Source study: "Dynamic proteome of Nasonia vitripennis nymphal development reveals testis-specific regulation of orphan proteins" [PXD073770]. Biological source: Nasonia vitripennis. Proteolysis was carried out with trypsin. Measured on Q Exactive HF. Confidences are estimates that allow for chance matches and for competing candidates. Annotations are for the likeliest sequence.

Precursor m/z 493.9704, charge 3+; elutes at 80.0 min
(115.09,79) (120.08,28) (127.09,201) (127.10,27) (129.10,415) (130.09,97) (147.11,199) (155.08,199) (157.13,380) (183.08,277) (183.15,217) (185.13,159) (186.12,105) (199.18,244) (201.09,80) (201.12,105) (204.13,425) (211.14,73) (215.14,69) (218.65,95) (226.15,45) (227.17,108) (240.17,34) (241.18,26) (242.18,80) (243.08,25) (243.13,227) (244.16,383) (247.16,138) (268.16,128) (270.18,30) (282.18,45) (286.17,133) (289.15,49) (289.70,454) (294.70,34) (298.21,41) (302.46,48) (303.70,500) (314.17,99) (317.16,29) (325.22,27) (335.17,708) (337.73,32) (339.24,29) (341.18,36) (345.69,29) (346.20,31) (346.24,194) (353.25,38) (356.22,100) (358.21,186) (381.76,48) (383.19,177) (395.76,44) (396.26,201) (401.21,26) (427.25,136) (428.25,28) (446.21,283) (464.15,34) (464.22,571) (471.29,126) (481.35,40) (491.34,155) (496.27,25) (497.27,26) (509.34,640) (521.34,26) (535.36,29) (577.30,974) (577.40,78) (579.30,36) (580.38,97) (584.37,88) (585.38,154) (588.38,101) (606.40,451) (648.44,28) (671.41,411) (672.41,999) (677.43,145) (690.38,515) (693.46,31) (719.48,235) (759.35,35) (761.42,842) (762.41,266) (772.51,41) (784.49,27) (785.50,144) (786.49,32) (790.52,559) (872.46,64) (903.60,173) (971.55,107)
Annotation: y1 +K = 147.11, y2 +G = 204.13, y3 +M = 335.17, y4 +E = 464.22, y5 +L = 577.30, y5^2 = 289.15, y6 +L = 690.38, y6^2 = 345.69, y7 +A = 761.42, y9 +PI = 971.55, b2 +GP = 155.08, b3 +I = 268.16, b4 +K = 396.26, b5 +I = 509.34, b6 +P = 606.40, b6^2 = 303.70, b7 +I = 719.48, b8 +A = 790.52, b8^2 = 395.76, b9 +L = 903.60, y1-H2O = 129.10, y1-NH3 = 130.09, y2-H2O = 186.12, y3-H2O = 317.16, y4-H2O = 446.21, b5-H2O = 491.34, b6-H2O = 588.38, b6-H2O^2 = 294.70, b8-H2O = 772.51, a2 = 127.09, a3 = 240.17, a5 = 481.35, int(IA-CO) = 157.13, int(PI-CO) = 183.15, int(IA) = 185.13, int(LL-CO) = 199.18, int(PI) = 211.14, int(LE-CO) = 215.14, int(LL) = 227.17, int(IK) = 242.18, int(LE) = 243.13, int(PIA) = 282.18, int(IAL) = 298.21, int(PIK) = 339.24, int(LLE) = 356.22, int(ALLE) = 427.25
Plausible peptides:
- GPIKIPIALLEMGK	near certain, 99%
Calculated mass: 1478.8895 Da
Mass error: -0.1 ppm
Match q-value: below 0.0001
Measured neutral mass: 1478.889 Da
Stretches of unproven order: G1-P2